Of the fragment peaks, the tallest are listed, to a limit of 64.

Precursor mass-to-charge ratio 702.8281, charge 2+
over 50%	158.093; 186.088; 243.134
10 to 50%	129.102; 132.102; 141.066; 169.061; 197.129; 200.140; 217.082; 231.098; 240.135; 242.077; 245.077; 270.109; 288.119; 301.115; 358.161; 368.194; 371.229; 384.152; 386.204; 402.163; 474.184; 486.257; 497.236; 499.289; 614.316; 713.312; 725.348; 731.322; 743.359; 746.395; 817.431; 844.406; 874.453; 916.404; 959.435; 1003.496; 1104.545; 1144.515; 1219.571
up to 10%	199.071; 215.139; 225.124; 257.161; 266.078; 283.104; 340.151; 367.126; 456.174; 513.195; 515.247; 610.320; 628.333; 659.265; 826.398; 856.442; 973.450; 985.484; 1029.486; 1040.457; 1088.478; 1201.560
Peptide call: NADTEGAKELDEL
Conf.: near certain, 99%
Mods: none; Explained intensity: 64%; Taxon: Caenorhabditis elegans; Cleavage: one end was not made by the enzyme; Order taken from the database: N1-A2, K8-E9
Ion assignments:
158.093 a2
186.088 b2
243.134 y2-H2O
217.082 int(DT)
245.077 int(DE)
874.453 y8
169.061 b2-NH3
301.115 b3
746.395 y6
132.102 y1
1219.571 y11
1144.515 b11
916.404 b9
386.204 int(EGAK)
486.257 int(KELD)
288.119 int(ADT)
1104.545 y10
402.163 b4
358.161 y3-H2O
270.109 int(ADT-H2O)
817.431 y7
231.098 int(TE)
1003.496 y9
200.140 int(AK)
384.152 b4-H2O
371.229 int(KEL)
515.247 b10++
199.071 int(DT-H2O)
985.484 y9-H2O
659.265 b7
283.104 b3-H2O
856.442 y8-H2O
257.161 int(GAK)
1029.486 b10
1201.560 y11-H2O
513.195 b5-H2O

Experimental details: The origin of the sample is Caenorhabditis elegans. Conditions of this sample: strain: syp-4::ha(ie29); gfp::cosa-1(meIs8); genotype: HA-tagged SYP-4, GFP-tagged COSA-1; material: meiotic nuclei from germline; time: young adult (48 hours after L1); medium: peptone-enriched nematode growth medium with E. coli OP50; treatment: bait: anti-HA antibody (SYP-4::HA); extract: anti-HA immunoprecipitation, in-gel digestion. Digest: chymotrypsin.